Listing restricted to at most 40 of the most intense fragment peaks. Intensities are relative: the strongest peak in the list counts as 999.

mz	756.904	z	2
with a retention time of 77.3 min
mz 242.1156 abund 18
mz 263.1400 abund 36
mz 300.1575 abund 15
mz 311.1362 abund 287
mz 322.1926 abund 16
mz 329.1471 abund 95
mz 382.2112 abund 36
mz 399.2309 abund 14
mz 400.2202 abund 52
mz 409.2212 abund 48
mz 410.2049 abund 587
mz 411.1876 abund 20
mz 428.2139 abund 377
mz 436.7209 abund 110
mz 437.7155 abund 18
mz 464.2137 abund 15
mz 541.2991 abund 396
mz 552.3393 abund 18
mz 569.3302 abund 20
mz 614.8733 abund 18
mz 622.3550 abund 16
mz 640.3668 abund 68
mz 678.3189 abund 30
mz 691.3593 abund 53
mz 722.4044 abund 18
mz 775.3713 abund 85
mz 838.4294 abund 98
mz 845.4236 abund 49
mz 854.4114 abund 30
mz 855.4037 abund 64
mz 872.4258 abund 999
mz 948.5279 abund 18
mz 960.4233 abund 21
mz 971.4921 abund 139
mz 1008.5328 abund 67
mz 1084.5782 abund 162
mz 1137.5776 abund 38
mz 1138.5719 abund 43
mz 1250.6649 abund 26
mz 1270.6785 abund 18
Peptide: VYLEGIFTGSADIK
Estimated probability: 85%
Other possibilities: none in contention
Modified residues: none | Molecular formula: C70H109N15O22 | Theoretical neutral mass: 1511.7872 Da | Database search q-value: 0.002 | Source protein: Cytoplasmic dynein 1 heavy chain 1 (DYNC1H1, Q14204)
Annotated peaks: b2+ (263.1400), y7+ (691.3593), y8+ (838.4294), y10+ (1008.5328), y11+ (1137.5776), b11+ (1138.5719), y12+ (1250.6649)

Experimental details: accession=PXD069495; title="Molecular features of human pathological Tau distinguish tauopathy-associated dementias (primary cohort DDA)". Species of origin: Homo sapiens. Sample details: material: cerebral cortex; clinical group: chronic traumatic encephalopathy; extract: sarkosyl-insoluble fraction. Enzymatic digestion was performed using trypsin. The peptides were measured on timsTOF Pro.